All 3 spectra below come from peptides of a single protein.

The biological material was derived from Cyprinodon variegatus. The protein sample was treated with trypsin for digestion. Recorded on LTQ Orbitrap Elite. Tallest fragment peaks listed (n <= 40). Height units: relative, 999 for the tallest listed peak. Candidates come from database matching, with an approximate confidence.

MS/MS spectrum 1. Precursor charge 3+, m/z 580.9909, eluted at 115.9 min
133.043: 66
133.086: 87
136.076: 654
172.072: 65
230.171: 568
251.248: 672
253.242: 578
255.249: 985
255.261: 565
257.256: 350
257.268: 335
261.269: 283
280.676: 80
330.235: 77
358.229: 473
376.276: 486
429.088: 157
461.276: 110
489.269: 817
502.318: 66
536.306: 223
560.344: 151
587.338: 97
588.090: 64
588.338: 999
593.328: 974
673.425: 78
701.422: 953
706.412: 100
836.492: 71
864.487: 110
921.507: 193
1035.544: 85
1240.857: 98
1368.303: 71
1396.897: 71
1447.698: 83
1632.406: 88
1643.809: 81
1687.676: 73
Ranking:
1) [TMT6plex]-QMVLYGNIGC[Carbamidomethyl]K[TMT6plex] [99%]
What each peak is:
b3	588.338
y3	593.328
b4	701.422
b2	489.269
Y immonium	136.076
intact tag	230.171
y1	376.276
b1	358.229
y2	536.306
b6	921.507
a3	560.344
a2	461.276
b5	864.487
y4	706.412
b7	1035.544
a4	673.425
a1	330.235
a5	836.492
C(cam) immonium	133.043
GN internal	172.072

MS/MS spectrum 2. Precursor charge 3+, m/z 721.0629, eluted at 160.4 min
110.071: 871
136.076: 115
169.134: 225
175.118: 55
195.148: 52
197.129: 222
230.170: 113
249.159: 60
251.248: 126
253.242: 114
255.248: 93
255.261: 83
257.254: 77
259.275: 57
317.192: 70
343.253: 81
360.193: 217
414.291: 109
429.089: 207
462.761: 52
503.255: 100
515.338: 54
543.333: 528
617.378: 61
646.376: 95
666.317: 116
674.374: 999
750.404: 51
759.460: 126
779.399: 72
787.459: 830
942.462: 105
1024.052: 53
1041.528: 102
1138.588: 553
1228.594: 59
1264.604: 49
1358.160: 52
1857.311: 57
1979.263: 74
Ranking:
1) [TMT6plex]-LAEMLHVPVYLYGEAAR [99%]
What each peak is:
b4	674.374
H immonium	110.071
b5	787.459
y10	1138.588
b3	543.333
VP-28 internal	169.134
VP internal	197.129
PVY internal	360.193
a5	759.460
y6	666.317
Y immonium	136.076
intact tag	230.170
b2	414.291
y8	942.462
y9	1041.528
y5	503.255
a4	646.376
b1	343.253
y7	779.399
y3	317.192
y1	175.118
a3	515.338
b6^2+	462.761

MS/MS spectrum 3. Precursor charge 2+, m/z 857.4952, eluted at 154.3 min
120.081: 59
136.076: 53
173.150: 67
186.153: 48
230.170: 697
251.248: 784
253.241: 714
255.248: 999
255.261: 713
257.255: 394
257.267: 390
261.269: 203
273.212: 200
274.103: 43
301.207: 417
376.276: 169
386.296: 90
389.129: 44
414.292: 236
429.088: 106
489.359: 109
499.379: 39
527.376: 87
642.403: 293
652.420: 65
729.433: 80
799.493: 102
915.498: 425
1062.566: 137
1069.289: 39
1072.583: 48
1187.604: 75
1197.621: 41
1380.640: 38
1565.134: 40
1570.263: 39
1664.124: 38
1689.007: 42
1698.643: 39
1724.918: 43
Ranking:
1) [TMT6plex]-ALLDSADFYIK[TMT6plex] [99%]
What each peak is:
intact tag	230.170
b7	915.498
b1	301.207
b4	642.403
b2	414.292
a1	273.212
y1	376.276
b8	1062.566
y2	489.359
y4	799.493
a2	386.296
b3	527.376
b5	729.433
y8	1187.604
y3	652.420
F immonium	120.081
Y immonium	136.076
y7	1072.583
DSAD internal	389.129
DSA internal	274.103
a3	499.379

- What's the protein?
  Formimidoyltransferase-cyclodeaminase (A0A3Q2GP33).

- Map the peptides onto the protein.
  LAEMLHVPVYLYGEAAR (115-131), ALLDSADFYIK (277-287), QMVLYGNIGCK (466-476).

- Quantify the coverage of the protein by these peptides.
  Out of 539 residues, 39; that is 7%.